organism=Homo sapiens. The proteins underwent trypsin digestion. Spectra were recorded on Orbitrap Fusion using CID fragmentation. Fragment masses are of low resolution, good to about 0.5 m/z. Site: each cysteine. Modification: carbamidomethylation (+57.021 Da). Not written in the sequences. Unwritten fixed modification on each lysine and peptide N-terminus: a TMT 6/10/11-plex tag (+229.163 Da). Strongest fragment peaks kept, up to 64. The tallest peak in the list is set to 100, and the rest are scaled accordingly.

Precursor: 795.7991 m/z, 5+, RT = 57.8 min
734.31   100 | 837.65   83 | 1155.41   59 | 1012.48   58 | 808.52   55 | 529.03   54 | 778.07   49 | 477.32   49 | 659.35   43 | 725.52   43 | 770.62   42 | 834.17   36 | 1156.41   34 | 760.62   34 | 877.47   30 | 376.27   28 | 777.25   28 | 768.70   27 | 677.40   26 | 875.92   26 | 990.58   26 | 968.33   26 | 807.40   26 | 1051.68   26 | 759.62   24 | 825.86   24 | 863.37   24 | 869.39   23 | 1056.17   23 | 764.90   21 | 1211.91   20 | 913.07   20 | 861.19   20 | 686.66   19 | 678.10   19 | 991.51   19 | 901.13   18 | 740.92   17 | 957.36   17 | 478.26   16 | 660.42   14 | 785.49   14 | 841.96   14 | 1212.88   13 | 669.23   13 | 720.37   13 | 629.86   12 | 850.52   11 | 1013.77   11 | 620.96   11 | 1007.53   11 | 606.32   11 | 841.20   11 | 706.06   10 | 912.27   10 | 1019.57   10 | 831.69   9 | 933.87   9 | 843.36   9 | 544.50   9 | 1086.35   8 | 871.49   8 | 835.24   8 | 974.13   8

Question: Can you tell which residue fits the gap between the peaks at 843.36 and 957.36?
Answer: Here the gap is 114.00, a match for asparagine (N) with its residue mass of 114.04.

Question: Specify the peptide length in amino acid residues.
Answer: It contains 33 residues.

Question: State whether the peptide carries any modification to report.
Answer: Nope.

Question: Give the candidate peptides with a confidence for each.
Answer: SNLDPSNVDSLFYAAQASQALSGCEISISNETK, probability 0.99

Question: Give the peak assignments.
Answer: y1 at 376.27; y2 at 477.32; y2 M+1 at 478.26; b3 at 544.50; y3 at 606.32; b4 at 659.35; b4 M+1 at 660.42; y4 at 720.37; y5 at 807.40; y13++ at 834.17; b6 at 843.36; b7 at 957.36; y7 at 1007.53; y17++ or b17++ at 1012.48; b20++ at 1155.41; b21++ at 1211.91

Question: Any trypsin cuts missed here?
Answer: Missed cleavages: none.